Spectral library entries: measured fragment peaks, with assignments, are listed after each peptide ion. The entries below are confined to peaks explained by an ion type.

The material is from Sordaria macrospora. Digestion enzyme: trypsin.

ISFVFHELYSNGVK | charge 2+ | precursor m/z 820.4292
m/z=330.181, RelativeIntensity=100, assignment=b3-H2O;
m/z=1046.523, RelativeIntensity=92, assignment=y9;
m/z=1194.596, RelativeIntensity=85, assignment=y10 iso1;
m/z=909.465, RelativeIntensity=76, assignment=y8;
m/z=1193.593, RelativeIntensity=69, assignment=y10;
m/z=780.428, RelativeIntensity=45, assignment=y7;
m/z=667.339, RelativeIntensity=40, assignment=y6;
m/z=147.113, RelativeIntensity=39, assignment=y1;
m/z=348.191, RelativeIntensity=39, assignment=b3;
m/z=504.278, RelativeIntensity=31, assignment=y5;
m/z=860.427, RelativeIntensity=27, assignment=b7;
m/z=130.086, RelativeIntensity=26, assignment=y1-NH3;
m/z=447.259, RelativeIntensity=21, assignment=b4;
m/z=201.124, RelativeIntensity=21, assignment=b2;
m/z=334.175, RelativeIntensity=20, assignment=int(SFV);
m/z=129.102, RelativeIntensity=20, assignment=y1-H2O;
m/z=419.265, RelativeIntensity=20, assignment=a4;
m/z=219.149, RelativeIntensity=19, assignment=int(FV-CO);
m/z=523.769, RelativeIntensity=18, assignment=y9 2+;
m/z=285.132, RelativeIntensity=17, assignment=int(FH);
m/z=731.387, RelativeIntensity=17, assignment=b6;
m/z=811.918, RelativeIntensity=16, assignment=prec-NH3 2+;
m/z=235.108, RelativeIntensity=15, assignment=int(SF);
m/z=303.203, RelativeIntensity=12, assignment=y3;
m/z=247.144, RelativeIntensity=11, assignment=int(FV);
m/z=173.128, RelativeIntensity=11, assignment=a2;
m/z=417.246, RelativeIntensity=11, assignment=y4;
m/z=414.179, RelativeIntensity=11, assignment=int(FHE);
m/z=267.109, RelativeIntensity=10, assignment=int(HE);
m/z=597.296, RelativeIntensity=8, assignment=y10 2+;
m/z=136.076, RelativeIntensity=8, assignment=imm(Y);
m/z=527.261, RelativeIntensity=7, assignment=int(FHEL);
m/z=973.510, RelativeIntensity=6, assignment=b8;
m/z=1136.586, RelativeIntensity=5, assignment=b9;
m/z=703.389, RelativeIntensity=5, assignment=a6
Confidence: secure

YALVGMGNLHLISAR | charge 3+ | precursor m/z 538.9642
m/z=136.075, RelativeIntensity=100, assignment=imm(Y);
m/z=235.107, RelativeIntensity=96, assignment=b2;
m/z=207.113, RelativeIntensity=83, assignment=a2;
m/z=696.414, RelativeIntensity=80, assignment=y6;
m/z=559.354, RelativeIntensity=58, assignment=y5;
m/z=980.561, RelativeIntensity=43, assignment=y9;
m/z=1168.625, RelativeIntensity=41, assignment=y11;
m/z=584.815, RelativeIntensity=40, assignment=y11 2+;
m/z=185.164, RelativeIntensity=34, assignment=int(LV-CO);
m/z=333.187, RelativeIntensity=30, assignment=y3;
m/z=348.190, RelativeIntensity=28, assignment=b3;
m/z=446.272, RelativeIntensity=27, assignment=y4;
m/z=809.498, RelativeIntensity=24, assignment=y7;
m/z=175.119, RelativeIntensity=16, assignment=y1;
m/z=490.783, RelativeIntensity=10, assignment=y9 2+;
m/z=185.128, RelativeIntensity=10, assignment=int(AL);
m/z=923.532, RelativeIntensity=9, assignment=y8;
m/z=270.181, RelativeIntensity=9, assignment=int(LVG);
m/z=213.160, RelativeIntensity=8, assignment=int(LV);
m/z=161.074, RelativeIntensity=7, assignment=int(GM-CO);
m/z=556.304, RelativeIntensity=6, assignment=y10 2+;
m/z=157.133, RelativeIntensity=6, assignment=int(AL-CO);
m/z=348.711, RelativeIntensity=6, assignment=y6 2+;
m/z=251.149, RelativeIntensity=5, assignment=int(LH);
m/z=189.069, RelativeIntensity=5, assignment=int(GM);
m/z=315.177, RelativeIntensity=4, assignment=y3-H2O;
m/z=576.305, RelativeIntensity=4, assignment=b11-H2O 2+;
m/z=246.156, RelativeIntensity=4, assignment=y2;
m/z=360.132, RelativeIntensity=3, assignment=int(GMGN);
m/z=303.111, RelativeIntensity=3, assignment=int(MGN);
m/z=462.272, RelativeIntensity=3, assignment=y8 2+
Confidence: secure

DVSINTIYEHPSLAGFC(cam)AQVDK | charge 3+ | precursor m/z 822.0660
m/z=187.108, RelativeIntensity=100, assignment=a2;
m/z=1292.631, RelativeIntensity=89, assignment=y12;
m/z=2250.071, RelativeIntensity=38, assignment=y20;
m/z=215.103, RelativeIntensity=36, assignment=b2;
m/z=284.124, RelativeIntensity=34, assignment=b3-H2O;
m/z=302.134, RelativeIntensity=27, assignment=b3;
m/z=173.129, RelativeIntensity=26, assignment=int(SI-CO);
m/z=995.464, RelativeIntensity=18, assignment=y9;
m/z=1429.699, RelativeIntensity=15, assignment=y13;
m/z=2032.929, RelativeIntensity=15, assignment=y18-NH3;
m/z=1834.875, RelativeIntensity=13, assignment=y16;
m/z=924.427, RelativeIntensity=13, assignment=y8;
m/z=1935.920, RelativeIntensity=12, assignment=y17;
m/z=1025.498, RelativeIntensity=11, assignment=y18 2+;
m/z=720.334, RelativeIntensity=10, assignment=y6;
m/z=262.140, RelativeIntensity=10, assignment=y2;
m/z=397.209, RelativeIntensity=10, assignment=b4-H2O;
m/z=201.123, RelativeIntensity=9, assignment=int(SI);
m/z=2163.025, RelativeIntensity=9, assignment=y19;
m/z=1721.766, RelativeIntensity=8, assignment=y15;
m/z=1195.588, RelativeIntensity=8, assignment=y11;
m/z=1108.539, RelativeIntensity=7, assignment=y10;
m/z=311.172, RelativeIntensity=7, assignment=int(INT-H2O);
m/z=430.169, RelativeIntensity=7, assignment=int(YEH);
m/z=329.182, RelativeIntensity=7, assignment=int(INT);
m/z=361.209, RelativeIntensity=6, assignment=y3;
m/z=560.304, RelativeIntensity=5, assignment=y5;
m/z=1411.668, RelativeIntensity=5, assignment=y13-H2O;
m/z=369.213, RelativeIntensity=5, assignment=int(PSLA);
m/z=416.213, RelativeIntensity=4, assignment=int(SINT);
m/z=1117.030, RelativeIntensity=4, assignment=y20-NH3 2+;
m/z=861.395, RelativeIntensity=4, assignment=y15 2+;
m/z=216.098, RelativeIntensity=4, assignment=int(NT);
m/z=198.087, RelativeIntensity=3, assignment=int(NT-H2O);
m/z=472.240, RelativeIntensity=3, assignment=y4-NH3;
m/z=489.266, RelativeIntensity=2, assignment=y4;
m/z=1275.602, RelativeIntensity=2, assignment=y12-NH3;
m/z=267.108, RelativeIntensity=2, assignment=int(EH);
m/z=235.119, RelativeIntensity=2, assignment=int(HP);
m/z=492.246, RelativeIntensity=2, assignment=int(NTIY);
m/z=867.399, RelativeIntensity=2, assignment=y7
Confidence: secure

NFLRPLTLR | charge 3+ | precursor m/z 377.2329
m/z=868.571, RelativeIntensity=100, assignment=y7;
m/z=86.097, RelativeIntensity=49, assignment=imm(L/I);
m/z=755.486, RelativeIntensity=46, assignment=y6;
m/z=599.388, RelativeIntensity=36, assignment=y5;
m/z=1015.640, RelativeIntensity=34, assignment=y8;
m/z=389.250, RelativeIntensity=34, assignment=y3;
m/z=120.081, RelativeIntensity=28, assignment=imm(F);
m/z=234.123, RelativeIntensity=27, assignment=a2;
m/z=175.119, RelativeIntensity=19, assignment=y1;
m/z=288.202, RelativeIntensity=16, assignment=y2;
m/z=87.056, RelativeIntensity=14, assignment=a1;
m/z=737.475, RelativeIntensity=10, assignment=y6-H2O;
m/z=502.335, RelativeIntensity=9, assignment=y4;
m/z=300.198, RelativeIntensity=7, assignment=y5 2+;
m/z=270.191, RelativeIntensity=5, assignment=y2-H2O;
m/z=112.087, RelativeIntensity=5, assignment=imm(R-NH3);
m/z=581.376, RelativeIntensity=4, assignment=y5-H2O;
m/z=158.092, RelativeIntensity=4, assignment=y1-NH3;
m/z=245.093, RelativeIntensity=3, assignment=b2-NH3;
m/z=291.192, RelativeIntensity=3, assignment=y5-H2O 2+;
m/z=183.149, RelativeIntensity=2, assignment=int(PL-CO);
m/z=271.176, RelativeIntensity=2, assignment=y2-NH3;
m/z=215.139, RelativeIntensity=2, assignment=int(LT);
m/z=262.120, RelativeIntensity=2, assignment=b2;
m/z=211.145, RelativeIntensity=2, assignment=int(PL);
m/z=417.260, RelativeIntensity=2, assignment=int(FLR);
m/z=371.238, RelativeIntensity=2, assignment=y3-H2O;
m/z=187.145, RelativeIntensity=2, assignment=int(LT-CO)
Confidence: secure